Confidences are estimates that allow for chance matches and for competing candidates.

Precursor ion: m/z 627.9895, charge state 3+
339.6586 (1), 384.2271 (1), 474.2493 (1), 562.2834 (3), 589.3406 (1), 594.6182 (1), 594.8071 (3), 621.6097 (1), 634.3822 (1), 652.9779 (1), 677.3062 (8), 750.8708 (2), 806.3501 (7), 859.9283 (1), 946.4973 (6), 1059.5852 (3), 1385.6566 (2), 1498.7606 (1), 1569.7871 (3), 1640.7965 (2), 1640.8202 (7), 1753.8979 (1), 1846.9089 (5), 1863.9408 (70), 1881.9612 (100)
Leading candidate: QIAAIHK[hydroxyisobutyryl]DLEDTEANK (very likely)
Calculated mass: 1880.9480 Da; Intensity explained: 63%; Bond coverage: 8 of 15; Source protein: Structural maintenance of chromosomes protein 3 (Smc3, Q9CW03); Measured neutral mass: 1880.947 Da; Order taken from the database: H6-L9, T12-K16
Peak annotations:
562.2834	y5
677.3062	y6 +D
806.3501	y7 +E
1385.6566	y11
1498.7606	y12 +I
1569.7871	y13 +A
1640.8202	y14 +A
1753.8979	y15 +I
384.2271	b4
946.4973	b8-NH3
1059.5852	b9-NH3
594.8071	b10-NH3^2
859.9283	b15-NH3^2
1881.9612	precursor

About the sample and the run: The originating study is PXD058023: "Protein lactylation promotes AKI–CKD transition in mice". Source organism: Mus musculus. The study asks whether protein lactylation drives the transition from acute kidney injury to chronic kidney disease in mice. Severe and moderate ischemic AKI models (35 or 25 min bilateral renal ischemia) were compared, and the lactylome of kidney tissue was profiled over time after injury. Conditions of this sample: material: kidney. Digest: trypsin. The experiment used timsTOF Pro as its mass spectrometer. Fragment m/z values are singly charged equivalents where a charge could be assigned, and as recorded otherwise.